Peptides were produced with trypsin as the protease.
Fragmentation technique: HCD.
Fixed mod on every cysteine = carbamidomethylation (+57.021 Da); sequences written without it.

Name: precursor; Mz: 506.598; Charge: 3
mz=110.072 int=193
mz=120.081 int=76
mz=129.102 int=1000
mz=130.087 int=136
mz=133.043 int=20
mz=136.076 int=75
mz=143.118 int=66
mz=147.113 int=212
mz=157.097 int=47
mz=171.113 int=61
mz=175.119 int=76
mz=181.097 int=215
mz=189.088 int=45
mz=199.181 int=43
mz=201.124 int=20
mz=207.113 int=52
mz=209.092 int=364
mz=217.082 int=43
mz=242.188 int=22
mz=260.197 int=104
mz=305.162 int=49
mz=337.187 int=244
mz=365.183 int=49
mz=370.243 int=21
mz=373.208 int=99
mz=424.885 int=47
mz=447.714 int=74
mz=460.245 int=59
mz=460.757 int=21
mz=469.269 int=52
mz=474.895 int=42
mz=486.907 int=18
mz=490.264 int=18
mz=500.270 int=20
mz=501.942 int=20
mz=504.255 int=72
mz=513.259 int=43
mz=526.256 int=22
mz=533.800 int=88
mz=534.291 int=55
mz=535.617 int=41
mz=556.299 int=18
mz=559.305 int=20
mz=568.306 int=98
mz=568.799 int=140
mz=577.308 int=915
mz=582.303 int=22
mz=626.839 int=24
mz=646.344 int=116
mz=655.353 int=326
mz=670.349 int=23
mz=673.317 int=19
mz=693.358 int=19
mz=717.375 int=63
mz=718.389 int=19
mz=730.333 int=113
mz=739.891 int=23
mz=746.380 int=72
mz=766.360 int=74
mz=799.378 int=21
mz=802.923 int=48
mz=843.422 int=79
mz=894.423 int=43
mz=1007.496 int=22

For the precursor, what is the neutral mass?
The expression (m/z − 1.00728) × 3 evaluates to 1516.772 Da.

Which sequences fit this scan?
[Gln->pyro-Glu]-QPGVSEQQRHQLK
P(correct): 0.99

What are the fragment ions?
110.07 imm. H
129.10 y1-H2O
130.09 y1-NH3
147.11 y1
157.10 int(GV)
181.10 a2
189.09 int(SE-CO)
209.09 b2
217.08 int(SE)
242.19 y2-H2O
260.20 y2
337.19 a4
365.18 b4
370.24 y3-H2O
460.76 y7-NH3++
469.27 y7++
568.31 y9-H2O++
568.80 y9-NH3++
577.31 y9++
626.84 y10++
646.34 y11-H2O++
655.35 y11++

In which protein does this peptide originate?
Metastasis-associated protein MTA2 (MTA2, O94776), residues 72 to 84.